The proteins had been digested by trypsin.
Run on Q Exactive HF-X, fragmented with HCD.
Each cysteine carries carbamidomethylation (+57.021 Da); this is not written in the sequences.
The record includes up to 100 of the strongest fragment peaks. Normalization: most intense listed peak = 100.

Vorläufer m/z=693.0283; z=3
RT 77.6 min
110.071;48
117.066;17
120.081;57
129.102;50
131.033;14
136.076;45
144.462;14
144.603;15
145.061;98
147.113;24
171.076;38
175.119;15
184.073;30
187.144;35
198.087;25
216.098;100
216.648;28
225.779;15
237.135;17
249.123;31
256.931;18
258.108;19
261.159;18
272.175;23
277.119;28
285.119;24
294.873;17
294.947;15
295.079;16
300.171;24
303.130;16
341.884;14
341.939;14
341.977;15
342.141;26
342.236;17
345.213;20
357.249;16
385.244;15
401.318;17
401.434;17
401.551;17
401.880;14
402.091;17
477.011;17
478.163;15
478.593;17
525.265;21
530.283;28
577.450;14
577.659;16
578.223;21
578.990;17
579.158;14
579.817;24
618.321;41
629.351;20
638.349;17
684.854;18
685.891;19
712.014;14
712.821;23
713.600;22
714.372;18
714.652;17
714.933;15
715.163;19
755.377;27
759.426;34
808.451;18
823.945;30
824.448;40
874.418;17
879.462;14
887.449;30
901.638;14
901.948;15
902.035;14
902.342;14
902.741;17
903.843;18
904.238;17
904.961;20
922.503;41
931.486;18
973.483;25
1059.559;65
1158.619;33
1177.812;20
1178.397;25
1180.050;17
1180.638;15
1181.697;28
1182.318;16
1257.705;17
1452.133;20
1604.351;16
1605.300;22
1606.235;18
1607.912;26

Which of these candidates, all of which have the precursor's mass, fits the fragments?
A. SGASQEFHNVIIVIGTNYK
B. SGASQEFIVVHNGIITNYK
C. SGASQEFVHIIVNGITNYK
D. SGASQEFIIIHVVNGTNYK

Choice B, SGASQEFIVVHNGIITNYK. b and y ions matched in the spectrum: 9 for A, 18 for B, 10 for C and 11 for D.

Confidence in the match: 99%
Explained peaks:
immonium H	110.071
a2	117.066
immonium F	120.081
y1-H2O	129.102
immonium Y	136.076
b2	145.061
y1	147.113
b3-H2O	198.087
b3	216.098
b4-H2O	285.119
b4	303.130
int GIIT	385.244
y4	525.265
y9(2+)	530.283
y10(2+)	579.817
y11(2+)	629.351
y5	638.349
y12(2+)	685.891
y13(2+)	759.426
y7	808.451
y14(2+)	823.945
y14(2+)+i	824.448
y15-NH3(2+)	879.462
y8	922.503
y16(2+)	931.486
y9	1059.559
y10	1158.619
y11	1257.705